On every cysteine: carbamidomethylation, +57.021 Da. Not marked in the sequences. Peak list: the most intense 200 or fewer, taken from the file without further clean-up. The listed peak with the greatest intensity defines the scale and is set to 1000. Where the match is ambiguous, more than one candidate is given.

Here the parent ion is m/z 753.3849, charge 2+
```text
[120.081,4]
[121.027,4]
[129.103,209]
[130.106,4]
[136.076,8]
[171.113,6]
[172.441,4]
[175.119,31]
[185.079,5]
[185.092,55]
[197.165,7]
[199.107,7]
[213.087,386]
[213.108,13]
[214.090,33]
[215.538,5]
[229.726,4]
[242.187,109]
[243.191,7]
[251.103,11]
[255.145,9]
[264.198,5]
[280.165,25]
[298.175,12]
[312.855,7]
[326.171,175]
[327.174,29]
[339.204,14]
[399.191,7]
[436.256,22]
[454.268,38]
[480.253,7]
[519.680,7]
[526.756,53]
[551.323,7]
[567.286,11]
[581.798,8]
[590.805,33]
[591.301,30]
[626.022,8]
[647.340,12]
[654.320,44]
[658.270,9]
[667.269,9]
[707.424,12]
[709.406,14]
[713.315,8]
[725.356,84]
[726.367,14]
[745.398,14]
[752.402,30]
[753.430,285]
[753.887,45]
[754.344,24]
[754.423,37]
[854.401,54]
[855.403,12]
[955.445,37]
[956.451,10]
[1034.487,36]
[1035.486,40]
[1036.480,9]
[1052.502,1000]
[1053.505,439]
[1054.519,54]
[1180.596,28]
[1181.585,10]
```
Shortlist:
- PDLKPTEASSSAFR: 99%
Modified residues: none | Calculated monoisotopic mass: 1504.7522 Da | Mass error: +2.0 ppm | Cleavages seen: 10 of 13 | Organism: Homo sapiens | Precursor neutral mass: 1504.755 Da
Identified fragments:
- 120.081: F immonium
- 171.113: int PT-CO
- 175.119: y1
- 185.092: a2
- 199.107: int PT
- 213.087: b2
- 214.090: b2 13C
- 242.187: int LK
- 243.191: int LK 13C
- 298.175: a3
- 326.171: b3
- 327.174: b3 13C
- 399.191: int PTEA
- 436.256: b4-H2O
- 454.268: b4
- 480.253: y4
- 526.756: y10^2+
- 551.323: b5
- 567.286: y5
- 581.798: y11-H2O^2+
- 590.805: y11^2+
- 647.340: y12^2+
- 654.320: y6
- 725.356: y7
- 854.401: y8
- 855.403: y8 13C
- 955.445: y9
- 956.451: y9 13C
- 1034.487: y10-H2O
- 1035.486: y10-NH3
- 1036.480: y10-NH3 13C
- 1052.502: y10
- 1053.505: y10 13C
- 1180.596: y11

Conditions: The biological source of the sample is Homo sapiens. Dissociation method: HCD.